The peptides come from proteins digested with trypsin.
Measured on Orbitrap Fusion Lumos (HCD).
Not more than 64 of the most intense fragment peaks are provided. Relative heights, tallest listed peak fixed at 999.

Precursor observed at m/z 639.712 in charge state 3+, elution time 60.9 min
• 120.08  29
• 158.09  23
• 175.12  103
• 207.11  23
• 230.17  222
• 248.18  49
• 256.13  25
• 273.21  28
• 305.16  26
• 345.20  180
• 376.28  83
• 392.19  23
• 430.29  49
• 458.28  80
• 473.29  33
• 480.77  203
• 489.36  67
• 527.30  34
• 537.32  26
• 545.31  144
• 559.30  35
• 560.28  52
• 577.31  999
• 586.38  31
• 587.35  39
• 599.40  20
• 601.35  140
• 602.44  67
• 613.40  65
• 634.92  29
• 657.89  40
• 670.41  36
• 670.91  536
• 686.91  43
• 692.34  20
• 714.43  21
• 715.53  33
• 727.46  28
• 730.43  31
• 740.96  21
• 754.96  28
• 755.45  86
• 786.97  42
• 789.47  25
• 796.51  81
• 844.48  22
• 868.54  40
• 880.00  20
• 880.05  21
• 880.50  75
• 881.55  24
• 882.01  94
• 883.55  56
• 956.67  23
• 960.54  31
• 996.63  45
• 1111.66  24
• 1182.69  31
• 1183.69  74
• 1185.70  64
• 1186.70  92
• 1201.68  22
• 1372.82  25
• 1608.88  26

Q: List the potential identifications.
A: (tmt)-DISPLLK(tmt)DPASFR
Confidence in the match: high, 99%

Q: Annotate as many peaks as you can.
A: immonium F (120.08), y_1-NH3 (158.09), y_1 (175.12), whole tag (230.17), internal PAS (256.13), y_2-NH3 (305.16), b_1 (345.20), y_3-NH3 (392.19), a_2 (430.29), b_2 (458.28), internal K(tmt)D (473.29), b_3-H2O (527.30), b_3 (545.31), y_5-H2O (559.30), y_5-NH3 (560.28), y_5 (577.31), internal LK(tmt)D (586.38), b_7²⁺ (613.40), b_8²⁺ (670.91), y_10²⁺ (686.91), y_6 (692.34), a_5 (727.46), y_11²⁺ (730.43), b_10²⁺ (754.96), b_5 (755.45), y_12²⁺ (786.97), b_11-H2O²⁺ (789.47), internal PLLK(tmt)D (796.51), b_6 (868.54), y_10 (1372.82)

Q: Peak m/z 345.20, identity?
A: m/z 345.20 is b_1: the first residue (D), charge 1+.

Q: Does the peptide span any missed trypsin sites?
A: 1, located after K7.

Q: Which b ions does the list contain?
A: b1, b2, b3, b5, b6, b7, b8 and b10.

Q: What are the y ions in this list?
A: y1, y5, y6, y10, y11 and y12.